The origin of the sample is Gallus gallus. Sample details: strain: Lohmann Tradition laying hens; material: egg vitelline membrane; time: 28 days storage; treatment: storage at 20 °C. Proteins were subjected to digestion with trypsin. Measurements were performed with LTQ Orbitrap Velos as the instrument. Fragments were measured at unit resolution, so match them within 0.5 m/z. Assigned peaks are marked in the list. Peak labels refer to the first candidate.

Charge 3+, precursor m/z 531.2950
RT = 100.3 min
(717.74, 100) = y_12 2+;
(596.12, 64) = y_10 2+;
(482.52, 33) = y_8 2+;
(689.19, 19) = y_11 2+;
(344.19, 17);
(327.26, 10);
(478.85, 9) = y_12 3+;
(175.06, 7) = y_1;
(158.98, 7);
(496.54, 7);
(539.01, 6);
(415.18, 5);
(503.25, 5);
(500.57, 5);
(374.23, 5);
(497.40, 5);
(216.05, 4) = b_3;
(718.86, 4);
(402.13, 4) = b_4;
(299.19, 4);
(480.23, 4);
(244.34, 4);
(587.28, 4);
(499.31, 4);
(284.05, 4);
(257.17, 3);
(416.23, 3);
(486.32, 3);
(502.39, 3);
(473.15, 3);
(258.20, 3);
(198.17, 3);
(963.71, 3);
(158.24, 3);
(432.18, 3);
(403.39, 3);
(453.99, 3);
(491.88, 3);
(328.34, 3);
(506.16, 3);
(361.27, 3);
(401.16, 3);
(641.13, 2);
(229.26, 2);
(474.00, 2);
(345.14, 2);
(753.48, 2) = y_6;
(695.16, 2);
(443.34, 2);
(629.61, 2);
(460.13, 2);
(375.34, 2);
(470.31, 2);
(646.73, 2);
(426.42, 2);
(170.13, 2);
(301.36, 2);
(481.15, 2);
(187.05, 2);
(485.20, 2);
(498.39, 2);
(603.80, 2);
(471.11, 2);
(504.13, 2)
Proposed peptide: SAGWNIPIGTLLH(cam)R (prob. 0.30); alternatively SAGWNIPIGTLIH(cam)R (prob. 0.30)